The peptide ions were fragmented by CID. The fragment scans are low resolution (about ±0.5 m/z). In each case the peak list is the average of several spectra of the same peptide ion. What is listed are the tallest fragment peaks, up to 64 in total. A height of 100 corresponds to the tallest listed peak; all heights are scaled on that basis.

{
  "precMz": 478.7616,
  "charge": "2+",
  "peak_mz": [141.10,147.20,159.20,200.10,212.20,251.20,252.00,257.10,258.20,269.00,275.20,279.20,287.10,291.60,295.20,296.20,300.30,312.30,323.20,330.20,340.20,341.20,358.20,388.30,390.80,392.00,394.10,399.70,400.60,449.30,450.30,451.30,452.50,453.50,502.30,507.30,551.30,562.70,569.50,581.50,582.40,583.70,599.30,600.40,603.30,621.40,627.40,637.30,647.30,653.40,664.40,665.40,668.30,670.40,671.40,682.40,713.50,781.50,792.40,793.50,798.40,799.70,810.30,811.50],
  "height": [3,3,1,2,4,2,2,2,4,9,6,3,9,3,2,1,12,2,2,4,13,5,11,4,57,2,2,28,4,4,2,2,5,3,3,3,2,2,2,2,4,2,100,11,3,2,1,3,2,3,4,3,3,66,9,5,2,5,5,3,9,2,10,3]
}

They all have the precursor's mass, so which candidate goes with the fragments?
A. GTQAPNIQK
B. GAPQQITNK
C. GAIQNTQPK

A, that is, GTQAPNIQK. Ion types: b and y; matched: 17 for A, 4 for B and 5 for C.

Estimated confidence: very high, 99%
Marked peaks: 141.10 (b2-H2O) | 147.20 (y1) | 258.20 (y2-NH3) | 269.00 (b3-H2O) | 275.20 (y2) | 287.10 (b3) | 300.30 (y5^2+) | 330.20 (a4) | 340.20 (b4-H2O) | 358.20 (b4) | 388.30 (y3) | 399.70 (y7^2+) | 502.30 (y4) | 582.40 (y5-NH3) | 599.30 (y5) | 600.40 (y5 13C) | 653.40 (y6-NH3) | 664.40 (b7-H2O) | 670.40 (y6) | 671.40 (y6 13C) | 682.40 (b7) | 781.50 (y7-NH3) | 792.40 (b8-H2O) | 798.40 (y7) | 810.30 (b8)